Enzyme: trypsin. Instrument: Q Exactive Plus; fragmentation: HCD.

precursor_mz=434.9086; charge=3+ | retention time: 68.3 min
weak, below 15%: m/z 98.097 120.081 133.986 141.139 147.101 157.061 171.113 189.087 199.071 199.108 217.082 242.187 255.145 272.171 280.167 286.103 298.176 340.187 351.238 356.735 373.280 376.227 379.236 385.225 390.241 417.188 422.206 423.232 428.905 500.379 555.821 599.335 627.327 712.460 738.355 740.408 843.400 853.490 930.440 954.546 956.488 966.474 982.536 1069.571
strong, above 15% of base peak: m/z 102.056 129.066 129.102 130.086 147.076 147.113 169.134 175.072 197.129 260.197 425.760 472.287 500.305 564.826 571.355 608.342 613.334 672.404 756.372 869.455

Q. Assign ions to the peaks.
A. 147.113 [y1 +K]; 260.197 [y2 +L]; 373.280 [y3 +I]; 712.460 [y6 +PLE]; 356.735 [y6(2+)]; 500.305 [y8(2+) +MR]; 564.826 [y9(2+) +E]; 608.342 [y10(2+) +S]; 175.072 [b2 +SS]; 930.440 [b8]; 129.102 [y1-H2O]; 130.086 [y1-NH3]; 242.187 [y2-H2O]; 555.821 [y9-H2O(2+)]; 599.335 [y10-H2O(2+)]; 157.061 [b2-H2O]; 286.103 [b3-H2O]; 147.076 [a2]; 428.905 [precursor-H2O(3+)]; 189.087 [internal SE-CO]; 199.071 [internal SE-H2O]; 217.082 [internal SE]; 340.187 [internal PLE]; 102.056 [immonium E]

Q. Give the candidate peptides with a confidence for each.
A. SSEMRPLEILK (99%)

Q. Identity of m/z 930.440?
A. m/z 930.440 corresponds to b8, i.e. the first 8 residues (SSEMRPLE), charge 1+.